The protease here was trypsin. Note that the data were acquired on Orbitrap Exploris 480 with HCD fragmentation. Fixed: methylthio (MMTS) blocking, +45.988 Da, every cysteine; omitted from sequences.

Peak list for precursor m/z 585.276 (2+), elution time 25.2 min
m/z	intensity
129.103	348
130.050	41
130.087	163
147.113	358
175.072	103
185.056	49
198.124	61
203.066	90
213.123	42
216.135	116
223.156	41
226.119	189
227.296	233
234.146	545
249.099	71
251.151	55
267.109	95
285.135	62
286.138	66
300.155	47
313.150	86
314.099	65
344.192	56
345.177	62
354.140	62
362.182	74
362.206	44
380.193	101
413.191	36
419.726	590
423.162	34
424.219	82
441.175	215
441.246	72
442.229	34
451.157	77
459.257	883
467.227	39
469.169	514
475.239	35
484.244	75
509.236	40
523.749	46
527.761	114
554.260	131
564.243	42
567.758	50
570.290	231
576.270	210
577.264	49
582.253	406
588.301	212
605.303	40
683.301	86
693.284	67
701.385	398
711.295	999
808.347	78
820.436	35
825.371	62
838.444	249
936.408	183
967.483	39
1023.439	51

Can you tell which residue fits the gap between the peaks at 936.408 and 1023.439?
Peak-to-peak difference 87.031; matches serine (S), residue mass 87.032.

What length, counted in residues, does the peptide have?
Length: 10 residues.

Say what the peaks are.
* 711.295 = b6
* 459.257 = y4
* 419.726 = y7++
* 234.146 = y2
* 469.169 = b4
* 582.253 = b5
* 701.385 = y6
* 147.113 = y1
* 129.103 = y1-H2O
* 838.444 = y7
* 570.290 = y5-H2O
* 441.175 = a4
* 588.301 = y5
* 576.270 = parent-H2O++
* 226.119 = PQ internal
* 936.408 = b8
* 130.087 = y1-NH3
* 554.260 = a5
* 216.135 = y2-H2O
* 527.761 = y9++
* 175.072 = a2
* 380.193 = EHL internal
* 267.109 = EH internal
* 203.066 = b2
* 683.301 = a6
* 313.150 = PQS internal
* 808.347 = b7
* 451.157 = b4-H2O
* 484.244 = y8++
* 362.182 = EHL-H2O internal
* 441.246 = y4-H2O
* 249.099 = EH-H2O internal
* 693.284 = b6-H2O
* 286.138 = y5-NH3++
* 314.099 = b3-H2O
* 354.140 = SEH internal
* 345.177 = y3-NH3
* 198.124 = PQ-CO internal
* 344.192 = y3-H2O
* 251.151 = HL internal
* 1023.439 = b9
* 185.056 = b2-H2O
* 362.206 = y3
* 564.243 = b5-H2O
* 223.156 = HL-CO internal
* 509.236 = EHLE internal
* 967.483 = y8
* 467.227 = SEHL internal
* 820.436 = y7-H2O
* 475.239 = y8-H2O++
* 442.229 = y4-NH3

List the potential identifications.
DSEHLEPQSK - confident

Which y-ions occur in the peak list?
y1, y2, y3, y4, y5, y6, y7, y8 and y9.

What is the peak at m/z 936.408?
The peak at m/z 936.408 is assigned to b8, which represents the first 8 residues (DSEHLEPQ), charge 1+.

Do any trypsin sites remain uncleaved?
No.

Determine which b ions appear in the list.
b2, b4, b5, b6, b7, b8 and b9.